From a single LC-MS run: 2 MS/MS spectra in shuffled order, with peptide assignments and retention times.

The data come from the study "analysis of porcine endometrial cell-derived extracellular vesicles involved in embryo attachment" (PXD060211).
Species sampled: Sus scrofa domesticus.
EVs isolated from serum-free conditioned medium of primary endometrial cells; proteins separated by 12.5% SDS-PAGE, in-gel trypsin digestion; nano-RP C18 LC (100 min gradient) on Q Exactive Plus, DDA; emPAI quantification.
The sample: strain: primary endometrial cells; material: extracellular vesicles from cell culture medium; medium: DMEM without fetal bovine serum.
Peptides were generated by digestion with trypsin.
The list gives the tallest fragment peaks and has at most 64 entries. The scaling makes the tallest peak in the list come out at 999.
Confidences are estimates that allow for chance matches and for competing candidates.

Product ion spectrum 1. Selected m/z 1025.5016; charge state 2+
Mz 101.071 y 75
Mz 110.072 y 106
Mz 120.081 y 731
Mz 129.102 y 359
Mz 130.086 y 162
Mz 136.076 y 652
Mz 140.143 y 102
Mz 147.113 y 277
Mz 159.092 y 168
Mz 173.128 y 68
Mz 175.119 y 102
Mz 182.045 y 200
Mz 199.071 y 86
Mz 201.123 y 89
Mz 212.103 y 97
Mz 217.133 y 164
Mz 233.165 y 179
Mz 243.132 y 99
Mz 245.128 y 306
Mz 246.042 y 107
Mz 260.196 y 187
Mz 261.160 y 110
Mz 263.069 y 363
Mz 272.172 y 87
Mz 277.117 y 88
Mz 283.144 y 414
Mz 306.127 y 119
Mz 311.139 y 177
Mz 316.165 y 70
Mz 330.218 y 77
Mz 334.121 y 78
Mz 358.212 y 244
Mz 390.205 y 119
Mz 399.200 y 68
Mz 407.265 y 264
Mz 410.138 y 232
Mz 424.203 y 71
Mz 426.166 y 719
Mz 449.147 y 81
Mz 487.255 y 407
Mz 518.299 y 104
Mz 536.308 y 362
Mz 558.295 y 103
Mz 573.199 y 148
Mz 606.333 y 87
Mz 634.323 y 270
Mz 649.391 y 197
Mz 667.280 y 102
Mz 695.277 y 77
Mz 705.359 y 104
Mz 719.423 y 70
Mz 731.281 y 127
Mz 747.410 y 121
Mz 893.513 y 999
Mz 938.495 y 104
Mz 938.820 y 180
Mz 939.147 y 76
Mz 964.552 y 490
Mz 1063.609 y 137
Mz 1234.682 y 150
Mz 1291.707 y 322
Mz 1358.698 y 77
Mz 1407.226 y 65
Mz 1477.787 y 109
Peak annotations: 147.113 (y1), 260.196 (y2), 407.265 (y3), 536.308 (y4), 649.391 (y5), 893.513 (y7), 964.552 (y8), 1063.609 (y9), 1234.682 (y11), 1291.707 (y12), 1477.787 (y13), 311.139 (b2), 426.166 (b3), 573.199 (b4), 129.102 (y1-18), 130.086 (y1-17), 518.299 (y4-18), 695.277 (b5-64), 283.144 (a2), 217.133 (PF-28 internal), 233.165 (FI-28 internal), 243.132 (IE internal), 245.128 (PF internal), 261.160 (FI internal), 263.069 (DM[+15.9949] internal), 277.117 (EF internal), 306.127 (M[+15.9949]W-28 internal), 316.165 (APF internal), 334.121 (M[+15.9949]W internal), 358.212 (PFI internal), 390.205 (FIE internal), 410.138 (FDM[+15.9949] internal), 449.147 (DM[+15.9949]W internal), 487.255 (PFIE internal), 634.323 (PFIEF internal), 747.410 (PFIEFL internal), 120.081 (immonium F), 136.076 (immonium Y), 159.092 (immonium W)
First choice: YFDM[+15.9949]WGGNVAPFIEFLK
Chance of being right: 0.90
Eluted at 81.8 min

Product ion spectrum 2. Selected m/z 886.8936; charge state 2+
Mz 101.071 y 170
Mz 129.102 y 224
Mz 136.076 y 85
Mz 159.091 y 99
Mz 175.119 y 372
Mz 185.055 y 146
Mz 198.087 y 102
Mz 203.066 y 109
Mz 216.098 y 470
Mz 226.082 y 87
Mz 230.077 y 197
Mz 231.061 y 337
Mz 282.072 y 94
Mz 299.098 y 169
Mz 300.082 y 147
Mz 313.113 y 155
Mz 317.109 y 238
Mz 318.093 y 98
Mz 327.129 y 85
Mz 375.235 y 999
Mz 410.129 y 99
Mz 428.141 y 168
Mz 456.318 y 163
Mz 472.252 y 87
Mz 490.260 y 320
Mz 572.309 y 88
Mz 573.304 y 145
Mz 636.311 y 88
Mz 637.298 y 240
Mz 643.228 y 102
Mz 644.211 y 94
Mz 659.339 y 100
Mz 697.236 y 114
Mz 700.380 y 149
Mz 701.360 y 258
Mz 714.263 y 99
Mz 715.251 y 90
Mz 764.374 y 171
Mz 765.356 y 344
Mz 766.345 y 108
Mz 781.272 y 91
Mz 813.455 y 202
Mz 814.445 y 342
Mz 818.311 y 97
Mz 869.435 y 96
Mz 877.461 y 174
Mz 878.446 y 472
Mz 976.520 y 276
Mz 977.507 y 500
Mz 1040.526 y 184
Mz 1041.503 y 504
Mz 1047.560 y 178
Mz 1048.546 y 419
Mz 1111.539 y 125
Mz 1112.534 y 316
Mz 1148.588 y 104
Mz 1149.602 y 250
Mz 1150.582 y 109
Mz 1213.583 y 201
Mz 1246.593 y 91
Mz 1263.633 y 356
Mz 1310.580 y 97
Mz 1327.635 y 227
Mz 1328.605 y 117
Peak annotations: 175.119 (y1), 375.235 (y3), 490.260 (y4), 637.298 (y5), 765.356 (y6), 878.446 (y7), 1041.503 (y8), 1112.534 (y9), 1213.583 (y10), 1327.635 (y11), 231.061 (b2), 318.093 (b3), 472.252 (y4-18), 701.360 (y6-64), 814.445 (y7-64), 977.507 (y8-64), 1048.546 (y9-64), 1263.633 (y11-64), 300.082 (b3-18), 428.141 (b4-18), 643.228 (b6-18), 644.211 (b6-17), 714.263 (b7-18), 715.251 (b7-17), 203.066 (a2), 198.087 (SQ-18 internal), 216.098 (SQ internal), 101.071 (immonium Q), 136.076 (immonium Y)
First choice: DDSQNTAYLQM[+15.9949]DSLR
Chance of being right: 0.99
Eluted at 48.2 min